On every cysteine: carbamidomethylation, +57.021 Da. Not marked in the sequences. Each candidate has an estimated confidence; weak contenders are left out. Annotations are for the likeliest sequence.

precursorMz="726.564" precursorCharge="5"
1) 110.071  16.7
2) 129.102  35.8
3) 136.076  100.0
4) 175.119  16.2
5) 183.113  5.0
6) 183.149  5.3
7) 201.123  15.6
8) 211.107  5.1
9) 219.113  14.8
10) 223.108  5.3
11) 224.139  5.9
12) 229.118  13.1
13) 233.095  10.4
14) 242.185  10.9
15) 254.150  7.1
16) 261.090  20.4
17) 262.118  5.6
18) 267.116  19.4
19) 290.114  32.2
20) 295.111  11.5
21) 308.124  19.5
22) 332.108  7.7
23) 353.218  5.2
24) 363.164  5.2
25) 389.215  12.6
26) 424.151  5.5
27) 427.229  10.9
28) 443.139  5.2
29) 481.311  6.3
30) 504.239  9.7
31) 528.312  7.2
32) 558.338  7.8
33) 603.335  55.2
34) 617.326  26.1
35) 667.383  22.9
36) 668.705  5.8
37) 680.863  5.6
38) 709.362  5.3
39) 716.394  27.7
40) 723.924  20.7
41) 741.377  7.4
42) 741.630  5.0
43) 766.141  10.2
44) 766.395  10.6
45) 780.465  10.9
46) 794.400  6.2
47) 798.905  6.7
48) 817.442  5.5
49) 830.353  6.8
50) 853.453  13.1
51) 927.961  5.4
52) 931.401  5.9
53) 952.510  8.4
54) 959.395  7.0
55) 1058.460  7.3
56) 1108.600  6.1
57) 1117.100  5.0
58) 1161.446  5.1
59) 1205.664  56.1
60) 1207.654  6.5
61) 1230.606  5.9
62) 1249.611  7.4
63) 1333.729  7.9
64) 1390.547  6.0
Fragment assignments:
- 175.12: y1 +R
- 389.22: y3 +VD
- 504.24: y4 +D
- 617.33: y5 +I
- 716.39: y6 +V
- 853.45: y7 +H
- 427.23: y7^2
- 1108.60: y10 +GVV
- 1205.66: y11 +P
- 603.34: y11^2
- 667.38: y12^2 +K
- 723.92: y13^2 +L
- 780.47: y14^2 +I
- 558.34: y15^3 +L
- 668.71: y18^3 +TDD
- 308.12: b3 +GSY
- 290.11: b3-H2O
- 201.12: internal-EV-CO
- 211.11: internal-EV-H2O
- 229.12: internal-EV
- 233.10: internal-ME-CO
- 242.19: internal-LK
- 254.15: internal-PGV
- 261.09: internal-ME
- 267.12: internal-YM-CO
- 295.11: internal-YM
- 332.11: internal-TDD
- 353.22: internal-PGVV
- 424.15: internal-YME
- 110.07: immonium H
- 136.08: immonium Y
Rank 1: GSYMEVEDN[Deamidated]RSQVETDDLILKPGVVHVIDVDR [0.45]; or GSYMEVEDNRSQ[Deamidated]VETDDLILKPGVVHVIDVDR [0.25]; or GSYMEVEDNRSQVETDDLILKPGVVHVIDVDR isolated at M+1 [0.20]

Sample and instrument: The sample was sourced from Homo sapiens. Experimental condition: clinical group: histologically normal; time: adult; material: spinal cord; extract: basic reversed-phase peptide fractionation; method: basic reversed-phase fractionation, LTQ Orbitrap Elite; fraction: 08. Proteolysis was carried out with trypsin. Fragmentation technique: HCD.